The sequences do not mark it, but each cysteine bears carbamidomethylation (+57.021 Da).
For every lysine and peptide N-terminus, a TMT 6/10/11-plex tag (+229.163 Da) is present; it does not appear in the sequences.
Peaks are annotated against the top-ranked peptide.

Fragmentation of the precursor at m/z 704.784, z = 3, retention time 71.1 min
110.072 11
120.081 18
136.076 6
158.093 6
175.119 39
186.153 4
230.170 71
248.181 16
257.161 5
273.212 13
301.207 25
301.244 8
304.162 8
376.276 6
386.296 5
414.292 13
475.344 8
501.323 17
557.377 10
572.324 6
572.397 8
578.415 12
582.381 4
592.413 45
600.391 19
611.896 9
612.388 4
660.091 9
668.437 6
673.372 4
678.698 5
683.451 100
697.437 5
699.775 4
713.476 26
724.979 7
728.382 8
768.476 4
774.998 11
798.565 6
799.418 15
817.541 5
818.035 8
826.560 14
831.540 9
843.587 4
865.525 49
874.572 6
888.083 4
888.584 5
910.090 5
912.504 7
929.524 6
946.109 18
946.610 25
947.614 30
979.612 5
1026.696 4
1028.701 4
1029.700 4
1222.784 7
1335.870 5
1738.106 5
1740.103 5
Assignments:
y(1): 175.119
y(5): 557.377
y(9): 929.524
b(1): 301.207
b(2): 414.292
b(3): 501.323
b(4): 600.391
b(5): 713.476
b(6): 826.560
b(7)^2+: 592.413
y(1)-NH3: 158.093
y(2)-NH3: 257.161
y(7)-CH4SO: 697.437
y(8)-CH4SO: 768.476
y(9)-CH4SO: 865.525
y(9)-NH3: 912.504
y(10)-CH4SO: 1222.784
y(11)-CH4SO: 1335.870
b(4)-H2O: 582.381
a(1): 273.212
a(2): 386.296
a(4): 572.397
a(6): 798.565
precursor-CH4SO^3+: 683.451
whole tag: 230.170
Call: ALSVLIKPAGM[+15.9949]GLLVR
Estimated confidence: confident
Mods: oxidation on M11
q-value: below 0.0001
Residues whose order the peaks leave open: P8-M11, G12-V15

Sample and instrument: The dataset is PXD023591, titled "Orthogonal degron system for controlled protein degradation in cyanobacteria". The origin of the sample is Synechococcus elongatus PCC 7942 = FACHB-805. Sample conditions: strain: PCC 7942; method: TMT labelling, nanoLC-MS/MS Q Exactive HF-X, HCD DDA; mixed conditions: uninduced, 2 h induced, 4 h induced degron system (3 replicates each). Proteins were digested with trypsin.